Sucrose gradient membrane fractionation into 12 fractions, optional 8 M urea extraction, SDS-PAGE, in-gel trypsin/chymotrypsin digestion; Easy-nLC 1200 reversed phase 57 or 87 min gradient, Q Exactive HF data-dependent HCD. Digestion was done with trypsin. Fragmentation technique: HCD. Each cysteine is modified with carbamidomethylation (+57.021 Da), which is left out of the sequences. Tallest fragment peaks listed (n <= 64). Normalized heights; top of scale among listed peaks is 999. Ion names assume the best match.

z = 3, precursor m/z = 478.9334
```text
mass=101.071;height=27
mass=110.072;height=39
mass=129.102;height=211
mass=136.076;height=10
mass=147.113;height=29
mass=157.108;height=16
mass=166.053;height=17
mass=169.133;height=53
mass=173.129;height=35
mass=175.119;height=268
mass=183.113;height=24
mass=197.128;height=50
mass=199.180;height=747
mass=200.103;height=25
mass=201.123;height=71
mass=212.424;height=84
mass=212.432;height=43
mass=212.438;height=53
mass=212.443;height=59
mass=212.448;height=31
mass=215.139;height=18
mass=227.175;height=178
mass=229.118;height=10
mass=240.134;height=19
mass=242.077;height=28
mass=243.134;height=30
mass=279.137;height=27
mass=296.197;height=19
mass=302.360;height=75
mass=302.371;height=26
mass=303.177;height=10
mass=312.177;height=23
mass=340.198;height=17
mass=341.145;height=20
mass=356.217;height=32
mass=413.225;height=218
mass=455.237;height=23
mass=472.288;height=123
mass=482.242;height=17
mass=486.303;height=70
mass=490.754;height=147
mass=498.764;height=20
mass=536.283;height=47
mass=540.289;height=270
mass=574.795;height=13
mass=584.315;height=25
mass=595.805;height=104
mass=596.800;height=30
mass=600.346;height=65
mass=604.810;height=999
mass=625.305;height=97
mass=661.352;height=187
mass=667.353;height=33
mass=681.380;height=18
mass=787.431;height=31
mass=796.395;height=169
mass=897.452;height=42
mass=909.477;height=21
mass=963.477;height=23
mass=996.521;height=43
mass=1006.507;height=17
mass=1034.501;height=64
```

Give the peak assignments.
175.12 is y1 +R; 312.18 is y2 +H; 413.23 is y3 +T; 625.31 is y5 +PD; 455.24 is y7(2+) +QR; 490.75 is y8(2+) +A; 540.29 is y9(2+) +V; 604.81 is y10(2+) +E; 661.35 is y11(2+) +I; 227.18 is b2 +LI; 356.22 is b3 +E; 157.11 is y1-H2O; 963.48 is y8-NH3; 482.24 is y8-NH3(2+); 595.81 is y10-H2O(2+); 199.18 is a2; 200.10 is int AQ; 201.12 is int EV-CO; 215.14 is int IE-CO; 229.12 is int EV; 243.13 is int IE; 101.07 is imm. Q; 110.07 is imm. H

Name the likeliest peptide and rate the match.
LIEVAQRPDTHR (very strong)

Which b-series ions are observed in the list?
b2 and b3.

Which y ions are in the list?
y1, y2, y3, y5, y7, y8, y9, y10 and y11.

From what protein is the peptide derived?
Aminotransferase (JBK99_05850, A0A378KEY9), residues 52 to 63 (other genes whose proteins hold it: 4).

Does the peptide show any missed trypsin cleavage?
No missed cleavages.